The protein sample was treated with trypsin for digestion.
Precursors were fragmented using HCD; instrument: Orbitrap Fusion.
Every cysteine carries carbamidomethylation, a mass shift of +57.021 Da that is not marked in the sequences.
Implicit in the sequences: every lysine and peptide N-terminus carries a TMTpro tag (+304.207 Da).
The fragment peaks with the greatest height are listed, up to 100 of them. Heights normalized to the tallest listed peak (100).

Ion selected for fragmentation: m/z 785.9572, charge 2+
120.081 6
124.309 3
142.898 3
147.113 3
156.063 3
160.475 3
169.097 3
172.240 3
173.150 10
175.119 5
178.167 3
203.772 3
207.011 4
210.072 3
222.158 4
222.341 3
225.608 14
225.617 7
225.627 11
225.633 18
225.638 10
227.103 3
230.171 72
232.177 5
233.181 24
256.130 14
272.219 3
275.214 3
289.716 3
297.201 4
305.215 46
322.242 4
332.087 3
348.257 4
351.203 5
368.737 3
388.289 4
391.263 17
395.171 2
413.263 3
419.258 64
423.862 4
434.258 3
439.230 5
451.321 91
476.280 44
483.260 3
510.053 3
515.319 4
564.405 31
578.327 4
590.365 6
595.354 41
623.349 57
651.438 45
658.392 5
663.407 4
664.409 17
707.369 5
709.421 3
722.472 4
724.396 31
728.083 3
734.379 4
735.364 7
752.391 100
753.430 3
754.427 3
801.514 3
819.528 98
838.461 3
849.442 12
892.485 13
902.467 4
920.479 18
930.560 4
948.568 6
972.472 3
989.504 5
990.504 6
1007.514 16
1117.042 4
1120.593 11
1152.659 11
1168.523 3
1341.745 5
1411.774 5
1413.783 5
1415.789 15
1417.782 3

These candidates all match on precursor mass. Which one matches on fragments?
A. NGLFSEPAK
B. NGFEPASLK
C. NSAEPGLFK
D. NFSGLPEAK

NGFEPASLK, candidate B.

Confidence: very high
Peak annotations: 120.08 immonium F, 169.10 internal PA, 227.10 internal EP, 256.13 internal PAS, 305.22 tag ion, 391.26 a1, 419.26 b1, 451.32 y1, 476.28 b2, 564.41 y2, 595.35 a3, 623.35 b3, 651.44 y3, 722.47 y4, 724.40 a4, 734.38 b4-H2O, 735.36 b4-NH3, 752.39 b4, 801.51 y5-H2O, 819.53 y5, 849.44 b5, 892.49 a6, 902.47 b6-H2O, 920.48 b6, 930.56 y6-H2O, 948.57 y6, 989.50 b7-H2O, 1007.51 b7, 1120.59 b8, 1152.66 y8